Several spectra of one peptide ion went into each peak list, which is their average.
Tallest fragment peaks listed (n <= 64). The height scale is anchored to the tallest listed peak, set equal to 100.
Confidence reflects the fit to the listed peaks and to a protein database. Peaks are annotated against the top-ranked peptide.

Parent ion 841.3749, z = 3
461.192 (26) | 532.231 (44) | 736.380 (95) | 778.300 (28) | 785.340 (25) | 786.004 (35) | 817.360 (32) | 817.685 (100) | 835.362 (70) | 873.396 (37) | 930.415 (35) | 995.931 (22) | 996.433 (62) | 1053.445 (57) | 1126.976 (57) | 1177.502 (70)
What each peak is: 736.380 [y6], 930.415 [y16^2], 995.931 [y17^2], 1053.445 [y18^2], 1126.976 [y19^2], 1177.502 [y20^2], 785.340 [y20^3], 817.685 [y21^3], 532.231 [b5], 778.300 [b7], 835.362 [prec-H2O^3], 461.192 [internal PTFD]
Best hit: APTFDMDLSDFMDDGKPISYEK, high, 90%
PTMs: none
Molecular formula: C111H164N24O39S2
Monoisotopic mass: 2521.1029 Da
Matched intensity: 79%
Bond coverage: 8 of 21
Order not fixed by the main ion series: L8-K16, P17-K22

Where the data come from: The sample was prepared from Zea mays. The data were collected using CID fragmentation.